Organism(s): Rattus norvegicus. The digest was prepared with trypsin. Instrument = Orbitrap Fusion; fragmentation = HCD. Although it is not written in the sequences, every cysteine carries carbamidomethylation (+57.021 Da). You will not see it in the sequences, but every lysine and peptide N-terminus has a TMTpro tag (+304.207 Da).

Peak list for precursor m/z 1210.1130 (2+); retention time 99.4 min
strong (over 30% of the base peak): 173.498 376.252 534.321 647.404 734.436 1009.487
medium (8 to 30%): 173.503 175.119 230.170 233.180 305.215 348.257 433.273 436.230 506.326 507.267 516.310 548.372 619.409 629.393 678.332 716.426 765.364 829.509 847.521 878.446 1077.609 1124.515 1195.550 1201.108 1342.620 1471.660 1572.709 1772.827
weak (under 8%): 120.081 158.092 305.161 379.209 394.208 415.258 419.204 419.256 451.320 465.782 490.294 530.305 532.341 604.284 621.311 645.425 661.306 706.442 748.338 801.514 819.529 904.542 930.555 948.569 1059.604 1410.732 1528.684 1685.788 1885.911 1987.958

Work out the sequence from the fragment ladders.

Converting the precursor at m/z 1210.1130 (2+) to neutral mass gives 2418.211 Da.

Start at 19.018 (water plus a proton) and follow the y series from the C-terminus:
y1 175.119: +156.101 = R
y3 379.209: +204.090 = a gap that may be F + G (this step gives no order)
y4 436.230: +57.021 = G
y5 507.267: +71.037 = A
y6 621.311: +114.044 = N
y7 678.332: +57.021 = G
y8 765.364: +87.032 = S
y9 878.446: +113.082 = L/I
y10 1009.487: +131.041 = M
y11 1124.515: +115.028 = D
y12 1195.550: +71.035 = A
y13 1342.620: +147.070 = F
y14 1471.660: +129.040 = E
y15 1572.709: +101.049 = T
y16 1685.788: +113.079 = L/I
y17 1772.827: +87.039 = S
y18 1885.911: +113.084 = L/I
Going from the last y ion to the whole peptide (MH+): 533.31 = a gap that may be Q + T, after taking off the terminal +304.21 (this step gives no order)

Starting from a proton (1.007), the b series reads from the N-terminus:
b1 376.252: +375.245 = A with the terminal +304.21
b2 433.273: +57.021 = G
b3 534.321: +101.048 = T
b4 647.404: +113.083 = L/I
b5 734.436: +87.032 = S
b6 847.521: +113.085 = L/I
b7 948.569: +101.048 = T
b8 1077.609: +129.040 = E
b(n) 1410.732: +333.123 = a gap that may be M(+15.99) + W (this step gives no order)

Putting the steps together: AGTLSLTEFADMLSGNAG(204.090 Da)R. This is not a full sequence. I and L are not distinguished.

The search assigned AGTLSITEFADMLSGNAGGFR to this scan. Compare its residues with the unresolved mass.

204.090: GF, 204.090 by calculation
The peptide's calculated mass is 2418.217 Da.

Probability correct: 0.99
Identified fragments: {"y10": 1009.49, "b1": 376.25, "b3": 534.32, "b5": 734.44, "b4": 647.40, "a1": 348.26, "y8": 765.36, "cleaved tag": 305.22, "y15": 1572.71, "b2": 433.27, "y13": 1342.62, "b5-H2O": 716.43, "y1": 175.12, "y7": 678.33, "y12": 1195.55, "b6-H2O": 829.51, "b8": 1077.61, "a3": 506.33, "b3-H2O": 516.31, "y17": 1772.83, "a4": 619.41, "b6": 847.52, "y14": 1471.66, "b4-H2O": 629.39, "y11": 1124.52, "y5": 507.27, "y9": 878.45, "y4": 436.23, "precursor-H2O++": 1201.11, "immonium F": 120.08, "y4-NH3": 419.20, "y6-NH3": 604.28, "a5": 706.44, "b7": 948.57, "b8-H2O": 1059.60, "y7-NH3": 661.31, "a6": 819.53, "b2-H2O": 415.26, "y3": 379.21, "b11": 1410.73, "y8-NH3": 748.34, "y16": 1685.79, "y1-NH3": 158.09, "y2-NH3": 305.16, "y18": 1885.91, "b7-H2O": 930.56, "y6": 621.31}